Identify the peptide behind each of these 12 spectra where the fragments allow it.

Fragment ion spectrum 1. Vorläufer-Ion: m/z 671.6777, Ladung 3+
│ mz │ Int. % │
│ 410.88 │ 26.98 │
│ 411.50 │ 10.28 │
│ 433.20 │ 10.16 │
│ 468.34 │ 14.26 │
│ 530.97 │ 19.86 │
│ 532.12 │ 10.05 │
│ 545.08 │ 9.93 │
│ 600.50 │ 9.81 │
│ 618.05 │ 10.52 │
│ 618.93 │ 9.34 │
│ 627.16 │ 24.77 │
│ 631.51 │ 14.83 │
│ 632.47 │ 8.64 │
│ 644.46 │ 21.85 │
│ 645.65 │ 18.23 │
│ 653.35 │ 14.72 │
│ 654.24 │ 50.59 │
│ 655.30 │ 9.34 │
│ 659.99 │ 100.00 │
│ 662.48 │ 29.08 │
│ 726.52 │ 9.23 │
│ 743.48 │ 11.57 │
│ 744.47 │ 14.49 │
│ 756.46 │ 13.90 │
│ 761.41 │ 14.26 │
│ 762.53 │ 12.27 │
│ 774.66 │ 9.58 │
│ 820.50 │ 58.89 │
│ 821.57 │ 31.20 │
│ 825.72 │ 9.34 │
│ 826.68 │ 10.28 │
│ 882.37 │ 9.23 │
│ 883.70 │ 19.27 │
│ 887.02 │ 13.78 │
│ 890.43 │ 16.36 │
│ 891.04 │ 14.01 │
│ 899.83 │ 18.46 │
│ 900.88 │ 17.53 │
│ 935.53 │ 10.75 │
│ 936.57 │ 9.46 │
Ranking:
* NTFSIVVDTTDPSFIGATK: 90%
Peak assignments: 410.88 is y8^2, 433.20 is b4-NH3, 468.34 is y9^2, 627.16 is y12^2, 644.46 is b6-H2O, 662.48 is b6, 743.48 is b7-H2O, 744.47 is b7-NH3, 761.41 is b7, 820.50 is y8, 821.57 is y8 iso1, 883.70 is b17^2, 899.83 is y17^2, 935.53 is y9

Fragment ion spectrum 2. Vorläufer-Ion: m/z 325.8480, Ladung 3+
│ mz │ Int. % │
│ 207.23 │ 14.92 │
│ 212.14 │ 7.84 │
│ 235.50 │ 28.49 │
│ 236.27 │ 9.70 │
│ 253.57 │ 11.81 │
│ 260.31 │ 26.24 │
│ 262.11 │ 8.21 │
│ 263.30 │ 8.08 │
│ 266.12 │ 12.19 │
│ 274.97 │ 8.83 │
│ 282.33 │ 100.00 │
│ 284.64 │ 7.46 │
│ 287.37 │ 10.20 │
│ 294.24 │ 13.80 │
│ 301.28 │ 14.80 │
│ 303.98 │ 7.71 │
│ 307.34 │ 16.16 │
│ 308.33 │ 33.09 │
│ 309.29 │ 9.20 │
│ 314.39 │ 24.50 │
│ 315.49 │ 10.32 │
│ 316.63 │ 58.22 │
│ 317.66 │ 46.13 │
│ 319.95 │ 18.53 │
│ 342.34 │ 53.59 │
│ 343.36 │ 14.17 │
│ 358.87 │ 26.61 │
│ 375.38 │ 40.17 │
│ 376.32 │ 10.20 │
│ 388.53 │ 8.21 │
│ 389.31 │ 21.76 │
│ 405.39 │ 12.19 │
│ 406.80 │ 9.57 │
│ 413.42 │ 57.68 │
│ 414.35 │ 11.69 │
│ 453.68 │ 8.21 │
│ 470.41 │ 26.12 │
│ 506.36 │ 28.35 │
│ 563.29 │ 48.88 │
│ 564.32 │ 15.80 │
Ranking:
* KAAAAGMDIK: 99%
Peak assignments: 207.23 is b5^2, 260.31 is y2, 282.33 is y5^2, 301.28 is b7^2, 342.34 is b4, 358.87 is b8^2, 375.38 is y3, 376.32 is y3 iso1, 413.42 is b5, 414.35 is b5 iso1, 470.41 is b6, 506.36 is y4, 563.29 is y5, 564.32 is y5 iso1

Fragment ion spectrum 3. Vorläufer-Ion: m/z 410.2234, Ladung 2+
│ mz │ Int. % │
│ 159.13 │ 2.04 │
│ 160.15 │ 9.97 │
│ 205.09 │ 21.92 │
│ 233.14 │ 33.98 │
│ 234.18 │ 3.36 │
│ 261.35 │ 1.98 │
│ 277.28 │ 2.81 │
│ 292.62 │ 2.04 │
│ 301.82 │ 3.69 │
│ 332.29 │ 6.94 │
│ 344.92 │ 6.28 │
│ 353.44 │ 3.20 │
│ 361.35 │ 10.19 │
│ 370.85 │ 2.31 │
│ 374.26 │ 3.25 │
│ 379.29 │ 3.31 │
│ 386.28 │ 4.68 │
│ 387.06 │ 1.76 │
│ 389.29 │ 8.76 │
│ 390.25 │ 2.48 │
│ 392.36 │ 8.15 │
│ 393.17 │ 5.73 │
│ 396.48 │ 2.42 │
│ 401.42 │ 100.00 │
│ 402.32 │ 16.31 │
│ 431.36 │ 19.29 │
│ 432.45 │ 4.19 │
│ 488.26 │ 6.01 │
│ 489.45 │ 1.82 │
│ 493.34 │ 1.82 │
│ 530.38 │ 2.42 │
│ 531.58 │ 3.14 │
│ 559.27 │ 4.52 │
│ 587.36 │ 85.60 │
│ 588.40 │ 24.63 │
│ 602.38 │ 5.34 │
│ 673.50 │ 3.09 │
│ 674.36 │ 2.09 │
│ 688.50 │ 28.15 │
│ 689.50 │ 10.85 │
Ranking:
* MTGVVANK: 99%
Peak assignments: 205.09 is a2, 233.14 is b2, 332.29 is y3, 344.92 is y7^2, 389.29 is b4, 390.25 is b4 iso1, 401.42 is precursor-H2O^2, 431.36 is y4, 432.45 is y4 iso1, 488.26 is b5, 489.45 is b5 iso1, 530.38 is y5, 559.27 is b6, 587.36 is y6, 588.40 is y6 iso1, 673.50 is b7, 688.50 is y7, 689.50 is y7 iso1

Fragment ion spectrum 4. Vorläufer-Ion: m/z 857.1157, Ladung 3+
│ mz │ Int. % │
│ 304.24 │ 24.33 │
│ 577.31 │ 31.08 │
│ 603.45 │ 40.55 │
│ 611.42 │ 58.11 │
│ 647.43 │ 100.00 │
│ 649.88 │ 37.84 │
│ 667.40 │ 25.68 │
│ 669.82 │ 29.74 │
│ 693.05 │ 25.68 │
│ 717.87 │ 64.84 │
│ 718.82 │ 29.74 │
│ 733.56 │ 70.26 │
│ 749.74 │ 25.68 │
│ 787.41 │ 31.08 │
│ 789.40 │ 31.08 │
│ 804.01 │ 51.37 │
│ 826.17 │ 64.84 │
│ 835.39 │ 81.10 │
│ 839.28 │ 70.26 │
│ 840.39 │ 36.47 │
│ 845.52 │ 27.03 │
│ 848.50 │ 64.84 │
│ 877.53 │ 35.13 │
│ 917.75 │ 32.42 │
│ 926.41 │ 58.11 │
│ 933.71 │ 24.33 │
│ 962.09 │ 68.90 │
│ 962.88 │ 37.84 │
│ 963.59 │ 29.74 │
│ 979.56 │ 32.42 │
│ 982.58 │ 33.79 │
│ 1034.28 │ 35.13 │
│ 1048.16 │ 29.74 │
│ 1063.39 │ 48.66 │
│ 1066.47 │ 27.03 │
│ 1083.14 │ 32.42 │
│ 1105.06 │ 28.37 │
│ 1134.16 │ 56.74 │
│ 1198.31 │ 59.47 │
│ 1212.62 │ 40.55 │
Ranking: not identified

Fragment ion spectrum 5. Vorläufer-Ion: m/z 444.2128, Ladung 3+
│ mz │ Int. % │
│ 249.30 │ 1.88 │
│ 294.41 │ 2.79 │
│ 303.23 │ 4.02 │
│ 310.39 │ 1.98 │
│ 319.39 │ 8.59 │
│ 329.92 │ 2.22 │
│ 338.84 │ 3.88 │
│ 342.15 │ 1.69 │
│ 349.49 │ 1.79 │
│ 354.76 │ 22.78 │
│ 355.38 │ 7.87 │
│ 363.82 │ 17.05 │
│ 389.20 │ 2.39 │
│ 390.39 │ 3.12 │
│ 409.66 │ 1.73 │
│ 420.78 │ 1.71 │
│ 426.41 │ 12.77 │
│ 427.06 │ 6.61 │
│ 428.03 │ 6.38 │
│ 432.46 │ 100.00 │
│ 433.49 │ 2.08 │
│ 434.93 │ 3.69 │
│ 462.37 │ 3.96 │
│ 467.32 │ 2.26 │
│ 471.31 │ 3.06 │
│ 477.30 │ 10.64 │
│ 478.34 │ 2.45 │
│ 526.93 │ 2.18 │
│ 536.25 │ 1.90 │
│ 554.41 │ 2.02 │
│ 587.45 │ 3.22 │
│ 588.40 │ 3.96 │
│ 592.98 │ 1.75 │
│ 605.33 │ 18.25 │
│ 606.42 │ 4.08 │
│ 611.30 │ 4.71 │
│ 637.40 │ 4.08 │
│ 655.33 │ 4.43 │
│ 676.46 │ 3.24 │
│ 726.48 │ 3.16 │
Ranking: unassigned

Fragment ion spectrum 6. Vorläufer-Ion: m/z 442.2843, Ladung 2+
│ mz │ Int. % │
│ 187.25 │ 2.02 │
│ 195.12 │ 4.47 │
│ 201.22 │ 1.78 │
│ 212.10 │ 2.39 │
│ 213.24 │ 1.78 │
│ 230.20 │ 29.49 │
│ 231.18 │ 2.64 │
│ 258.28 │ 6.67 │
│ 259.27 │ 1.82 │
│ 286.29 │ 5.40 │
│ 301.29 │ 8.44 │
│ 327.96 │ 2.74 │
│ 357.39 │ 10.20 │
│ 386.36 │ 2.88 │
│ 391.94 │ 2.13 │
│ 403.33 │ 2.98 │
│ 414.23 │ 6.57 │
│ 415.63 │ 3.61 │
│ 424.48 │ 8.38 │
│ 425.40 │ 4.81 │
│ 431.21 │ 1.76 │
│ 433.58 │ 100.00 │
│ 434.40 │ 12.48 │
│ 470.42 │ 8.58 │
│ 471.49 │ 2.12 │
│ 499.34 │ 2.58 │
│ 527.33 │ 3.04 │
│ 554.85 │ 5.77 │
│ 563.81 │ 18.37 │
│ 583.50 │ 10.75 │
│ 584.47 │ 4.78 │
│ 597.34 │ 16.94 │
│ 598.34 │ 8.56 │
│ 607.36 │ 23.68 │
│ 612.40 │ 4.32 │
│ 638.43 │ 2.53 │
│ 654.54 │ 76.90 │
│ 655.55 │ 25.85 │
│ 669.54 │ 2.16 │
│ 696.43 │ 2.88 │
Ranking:
* TQAILPLK: 85%
* none of these: 15%
Peak assignments: 212.10 is b2-H2O, 230.20 is b2, 301.29 is b3, 327.96 is y6^2, 357.39 is y3, 386.36 is a4, 391.94 is y7^2, 414.23 is b4, 433.58 is precursor-H2O^2, 470.42 is y4, 471.49 is y4 iso1, 527.33 is b5, 583.50 is y5, 584.47 is y5 iso1, 607.36 is b6-NH3, 654.54 is y6, 655.55 is y6 iso1

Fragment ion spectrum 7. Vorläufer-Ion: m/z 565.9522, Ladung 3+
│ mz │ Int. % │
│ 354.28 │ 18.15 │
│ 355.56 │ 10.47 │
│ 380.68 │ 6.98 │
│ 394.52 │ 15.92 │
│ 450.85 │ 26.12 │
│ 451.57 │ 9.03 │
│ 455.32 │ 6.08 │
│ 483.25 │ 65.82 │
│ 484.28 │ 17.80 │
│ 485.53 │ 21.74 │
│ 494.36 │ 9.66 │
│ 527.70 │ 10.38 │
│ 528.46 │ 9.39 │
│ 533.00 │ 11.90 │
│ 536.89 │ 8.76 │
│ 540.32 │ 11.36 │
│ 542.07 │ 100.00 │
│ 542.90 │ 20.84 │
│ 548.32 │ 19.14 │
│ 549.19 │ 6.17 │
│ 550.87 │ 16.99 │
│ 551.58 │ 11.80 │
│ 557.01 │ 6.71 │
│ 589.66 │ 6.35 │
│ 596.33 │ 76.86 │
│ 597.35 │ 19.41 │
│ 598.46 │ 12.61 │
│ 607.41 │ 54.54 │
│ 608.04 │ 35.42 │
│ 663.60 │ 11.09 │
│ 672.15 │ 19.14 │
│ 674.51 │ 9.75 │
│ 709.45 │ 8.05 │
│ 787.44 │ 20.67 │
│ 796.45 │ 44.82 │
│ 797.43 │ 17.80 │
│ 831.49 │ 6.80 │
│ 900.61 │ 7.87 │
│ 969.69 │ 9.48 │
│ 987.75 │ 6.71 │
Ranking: no reliable match

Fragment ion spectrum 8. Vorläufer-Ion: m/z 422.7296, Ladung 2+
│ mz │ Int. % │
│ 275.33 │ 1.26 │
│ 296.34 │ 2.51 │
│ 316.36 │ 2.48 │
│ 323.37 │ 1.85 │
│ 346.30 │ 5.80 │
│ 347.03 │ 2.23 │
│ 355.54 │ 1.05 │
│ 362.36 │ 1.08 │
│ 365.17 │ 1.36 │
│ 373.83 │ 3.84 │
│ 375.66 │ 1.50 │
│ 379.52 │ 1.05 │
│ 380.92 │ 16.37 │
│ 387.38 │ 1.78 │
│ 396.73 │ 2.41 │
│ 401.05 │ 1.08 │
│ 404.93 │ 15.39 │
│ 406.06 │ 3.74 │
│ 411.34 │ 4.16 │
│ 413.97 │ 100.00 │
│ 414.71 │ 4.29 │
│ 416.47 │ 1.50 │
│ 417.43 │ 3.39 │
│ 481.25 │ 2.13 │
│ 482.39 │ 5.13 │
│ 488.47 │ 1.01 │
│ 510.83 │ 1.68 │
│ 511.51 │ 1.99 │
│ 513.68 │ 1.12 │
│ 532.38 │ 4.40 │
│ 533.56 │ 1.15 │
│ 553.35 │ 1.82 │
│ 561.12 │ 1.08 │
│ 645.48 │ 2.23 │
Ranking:
* QALDAAQK: 85%
* none of these: 15%
Peak assignments: 296.34 is b3-NH3, 346.30 is y3, 411.34 is b4-NH3, 413.97 is precursor-H2O^2, 417.43 is y4, 481.25 is b5-H2O, 482.39 is b5-NH3, 532.38 is y5, 533.56 is y5 iso1, 645.48 is y6

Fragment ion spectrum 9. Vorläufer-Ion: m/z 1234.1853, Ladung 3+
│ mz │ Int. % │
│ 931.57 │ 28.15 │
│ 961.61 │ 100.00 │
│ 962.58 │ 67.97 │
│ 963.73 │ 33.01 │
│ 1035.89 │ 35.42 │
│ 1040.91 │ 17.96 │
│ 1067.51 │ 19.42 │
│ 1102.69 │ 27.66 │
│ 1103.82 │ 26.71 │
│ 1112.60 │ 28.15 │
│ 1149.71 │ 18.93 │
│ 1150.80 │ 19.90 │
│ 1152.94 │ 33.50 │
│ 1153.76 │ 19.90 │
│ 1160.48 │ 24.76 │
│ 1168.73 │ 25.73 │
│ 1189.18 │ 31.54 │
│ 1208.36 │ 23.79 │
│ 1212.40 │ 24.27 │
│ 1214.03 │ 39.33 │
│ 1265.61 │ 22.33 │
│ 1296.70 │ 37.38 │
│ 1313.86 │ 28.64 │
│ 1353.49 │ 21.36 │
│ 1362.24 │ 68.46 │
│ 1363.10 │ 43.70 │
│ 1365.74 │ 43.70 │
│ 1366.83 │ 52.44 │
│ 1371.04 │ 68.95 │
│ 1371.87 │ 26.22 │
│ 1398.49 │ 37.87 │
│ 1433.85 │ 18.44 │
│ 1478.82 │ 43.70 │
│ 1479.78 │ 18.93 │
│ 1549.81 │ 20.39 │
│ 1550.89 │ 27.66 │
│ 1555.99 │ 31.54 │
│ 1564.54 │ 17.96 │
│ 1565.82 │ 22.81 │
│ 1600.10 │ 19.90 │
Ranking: no reliable match

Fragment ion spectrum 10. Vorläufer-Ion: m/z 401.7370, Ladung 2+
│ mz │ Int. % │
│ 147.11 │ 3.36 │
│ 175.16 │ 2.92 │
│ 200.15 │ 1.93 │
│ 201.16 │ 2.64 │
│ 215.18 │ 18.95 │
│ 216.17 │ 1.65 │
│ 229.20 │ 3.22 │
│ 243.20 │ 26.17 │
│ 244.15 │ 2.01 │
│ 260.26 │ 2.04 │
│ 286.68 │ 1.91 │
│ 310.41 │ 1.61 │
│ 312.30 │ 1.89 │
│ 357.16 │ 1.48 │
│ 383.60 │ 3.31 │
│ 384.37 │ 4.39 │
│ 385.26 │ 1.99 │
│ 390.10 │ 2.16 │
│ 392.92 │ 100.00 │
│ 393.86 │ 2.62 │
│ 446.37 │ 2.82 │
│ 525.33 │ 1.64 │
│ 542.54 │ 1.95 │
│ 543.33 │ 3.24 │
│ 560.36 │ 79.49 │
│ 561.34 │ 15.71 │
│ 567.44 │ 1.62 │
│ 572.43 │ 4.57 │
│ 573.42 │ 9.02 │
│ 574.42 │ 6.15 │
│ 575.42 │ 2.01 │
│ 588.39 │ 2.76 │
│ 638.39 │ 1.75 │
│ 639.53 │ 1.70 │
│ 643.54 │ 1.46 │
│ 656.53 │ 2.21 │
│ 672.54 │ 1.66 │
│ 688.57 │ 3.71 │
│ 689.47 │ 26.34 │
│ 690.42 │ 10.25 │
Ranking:
* IENSVLK: 70%
* none of these: 30%
Peak assignments: 147.11 is y1, 215.18 is a2, 243.20 is b2, 260.26 is y2, 392.92 is precursor-H2O^2, 446.37 is y4, 560.36 is y5, 561.34 is y5 iso1, 656.53 is b6, 689.47 is y6, 690.42 is y6 iso1

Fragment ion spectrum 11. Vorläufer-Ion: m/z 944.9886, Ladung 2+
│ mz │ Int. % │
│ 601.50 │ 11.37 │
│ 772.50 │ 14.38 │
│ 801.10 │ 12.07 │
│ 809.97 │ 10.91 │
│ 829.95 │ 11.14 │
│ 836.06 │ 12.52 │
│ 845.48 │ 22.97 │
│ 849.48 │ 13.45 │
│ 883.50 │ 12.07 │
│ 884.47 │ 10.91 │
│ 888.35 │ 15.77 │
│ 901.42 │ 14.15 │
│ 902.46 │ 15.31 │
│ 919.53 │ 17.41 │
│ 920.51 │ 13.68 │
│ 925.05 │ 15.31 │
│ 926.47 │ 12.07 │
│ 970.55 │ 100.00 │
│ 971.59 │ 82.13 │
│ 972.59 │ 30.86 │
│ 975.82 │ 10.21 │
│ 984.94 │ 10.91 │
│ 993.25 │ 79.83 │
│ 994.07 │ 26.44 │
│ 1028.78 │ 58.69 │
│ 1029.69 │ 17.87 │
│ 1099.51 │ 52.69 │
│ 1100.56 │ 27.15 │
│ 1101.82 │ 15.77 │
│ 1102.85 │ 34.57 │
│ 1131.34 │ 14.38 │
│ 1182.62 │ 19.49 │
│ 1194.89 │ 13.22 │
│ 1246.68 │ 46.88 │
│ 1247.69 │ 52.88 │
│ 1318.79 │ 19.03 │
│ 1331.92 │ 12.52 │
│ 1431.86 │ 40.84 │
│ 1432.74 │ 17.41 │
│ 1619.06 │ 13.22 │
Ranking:
* TVASVNAFEPALQALDDK: 60%
* none of these: 40%
Peak assignments: 772.50 is b8-H2O, 836.06 is y16-H2O^2, 901.42 is b9-H2O, 902.46 is b9-NH3, 919.53 is b9, 970.55 is y9, 1099.51 is y10, 1100.56 is y10 iso1, 1182.62 is b12-H2O, 1246.68 is y11, 1431.86 is y13, 1432.74 is y13 iso1

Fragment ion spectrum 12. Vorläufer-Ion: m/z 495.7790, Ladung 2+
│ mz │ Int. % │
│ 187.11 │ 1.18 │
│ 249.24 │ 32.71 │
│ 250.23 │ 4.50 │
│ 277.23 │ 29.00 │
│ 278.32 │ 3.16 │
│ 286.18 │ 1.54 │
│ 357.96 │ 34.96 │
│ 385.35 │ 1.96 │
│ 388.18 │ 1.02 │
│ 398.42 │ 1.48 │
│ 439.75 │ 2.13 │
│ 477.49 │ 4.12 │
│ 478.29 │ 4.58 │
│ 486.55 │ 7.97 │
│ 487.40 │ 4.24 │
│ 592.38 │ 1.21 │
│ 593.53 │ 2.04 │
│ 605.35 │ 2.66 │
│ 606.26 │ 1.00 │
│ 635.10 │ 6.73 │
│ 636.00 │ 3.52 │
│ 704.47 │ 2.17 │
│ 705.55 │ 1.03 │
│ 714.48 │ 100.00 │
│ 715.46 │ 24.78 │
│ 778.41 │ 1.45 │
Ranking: no confident match

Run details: The study covers Bathymodiolus thermophilus and Bathymodiolus azoricus. Sample details: material: gill tissue. Enzyme: trypsin. Fragment m/z values are accurate only to about 0.5.